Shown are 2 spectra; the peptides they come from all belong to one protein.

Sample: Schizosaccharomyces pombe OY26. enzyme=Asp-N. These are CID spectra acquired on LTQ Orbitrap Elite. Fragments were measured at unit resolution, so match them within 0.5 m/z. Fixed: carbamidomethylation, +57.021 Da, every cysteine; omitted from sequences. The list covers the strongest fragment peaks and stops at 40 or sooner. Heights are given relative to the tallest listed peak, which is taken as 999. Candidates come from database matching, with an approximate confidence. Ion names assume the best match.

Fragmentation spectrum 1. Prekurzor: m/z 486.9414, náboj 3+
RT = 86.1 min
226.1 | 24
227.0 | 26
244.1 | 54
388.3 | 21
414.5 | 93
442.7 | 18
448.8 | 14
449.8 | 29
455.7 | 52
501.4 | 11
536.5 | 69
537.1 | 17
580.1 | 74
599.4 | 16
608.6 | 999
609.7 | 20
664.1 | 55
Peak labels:
y10(2+): 580.1
y11(2+): 608.6
b2: 244.1
b2-H2O: 226.1
b2-NH3: 227.0
y7(2+) or b8-H2O(2+): 414.5
Possible sequences: {"DQGSMLGRLLIQK": 0.99}

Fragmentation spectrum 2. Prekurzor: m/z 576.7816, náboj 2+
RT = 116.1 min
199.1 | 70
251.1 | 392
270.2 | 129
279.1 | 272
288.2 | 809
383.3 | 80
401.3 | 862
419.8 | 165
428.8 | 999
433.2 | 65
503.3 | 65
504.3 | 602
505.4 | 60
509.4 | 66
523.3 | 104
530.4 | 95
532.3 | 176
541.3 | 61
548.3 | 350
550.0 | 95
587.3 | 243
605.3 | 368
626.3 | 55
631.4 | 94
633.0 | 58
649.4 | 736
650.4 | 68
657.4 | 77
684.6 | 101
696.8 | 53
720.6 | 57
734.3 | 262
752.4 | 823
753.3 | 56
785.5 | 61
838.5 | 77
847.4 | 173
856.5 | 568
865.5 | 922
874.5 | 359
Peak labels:
y3: 288.2
y4: 401.3
y5: 548.3
y6: 649.4
y9: 874.5
b2: 279.1
b4: 433.2
b5: 504.3
b6: 605.3
b7: 752.4
b8: 865.5
y3-H2O: 270.2
y4-H2O: 383.3
y5-H2O: 530.4
y6-H2O: 631.4
b6-H2O: 587.3
b7-H2O: 734.3
b8-H2O: 847.4
a2: 251.1
b5 isotope: 505.4
y6 isotope: 650.4
b7 isotope: 753.3
Possible sequences: {"DYPGATFLPTA": 0.99}

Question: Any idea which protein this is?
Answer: Multifunctional protein ura1 (ura1, Q09794).